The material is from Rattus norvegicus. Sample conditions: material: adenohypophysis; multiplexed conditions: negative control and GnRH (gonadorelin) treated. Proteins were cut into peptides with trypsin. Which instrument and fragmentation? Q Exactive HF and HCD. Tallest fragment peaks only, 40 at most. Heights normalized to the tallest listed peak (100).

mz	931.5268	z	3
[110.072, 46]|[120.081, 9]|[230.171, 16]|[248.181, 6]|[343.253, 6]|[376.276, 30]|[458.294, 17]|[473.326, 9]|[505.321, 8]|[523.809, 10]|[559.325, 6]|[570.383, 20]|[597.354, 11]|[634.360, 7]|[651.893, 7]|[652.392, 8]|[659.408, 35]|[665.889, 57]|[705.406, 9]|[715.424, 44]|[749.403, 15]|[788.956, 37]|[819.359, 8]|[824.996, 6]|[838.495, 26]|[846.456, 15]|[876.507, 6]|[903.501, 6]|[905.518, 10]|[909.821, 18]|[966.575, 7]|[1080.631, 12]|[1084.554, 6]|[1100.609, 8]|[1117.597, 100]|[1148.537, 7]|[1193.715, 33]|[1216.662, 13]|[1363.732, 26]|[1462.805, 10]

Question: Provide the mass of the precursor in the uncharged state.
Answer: The expression (m/z − 1.00728) × 3 evaluates to 2791.559 Da.

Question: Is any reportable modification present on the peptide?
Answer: Yes, report a TMT 6/10/11-plex tag on the N-terminus and a TMT 6/10/11-plex tag on K21.

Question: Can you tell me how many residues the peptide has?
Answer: The peptide is 21 residues long.

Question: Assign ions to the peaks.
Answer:
376.276 → y1 +K[TMT6plex]
505.321 → y2 +E
634.360 → y3 +E
705.406 → y4 +A
905.518 → y6 +SL
1117.597 → y8 +PD
1216.662 → y9 +V
1363.732 → y10 +F
1462.805 → y11 +V
570.383 → b3 +[TMT6plex]-VQI
966.575 → b7
1080.631 → b8 +N
1193.715 → b9 +L
665.889 → b10(2+) +H
715.424 → b11(2+) +V
788.956 → b12(2+) +F
838.495 → b13(2+) +V
110.072 → imm. H
120.081 → imm. F
230.171 → tag ion

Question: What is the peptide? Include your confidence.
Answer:
- [TMT6plex]-VQIPGLENLHVFVPDSLAEEK[TMT6plex] (prob. 0.99)

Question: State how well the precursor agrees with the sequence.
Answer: Using the theoretical m/z of 931.5248, one obtains an error of +2.1 ppm.

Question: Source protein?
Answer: Mitogen-activated protein kinase kinase kinase 4 (Map3k4, A0A8I5ZUS1), residues 844 to 864.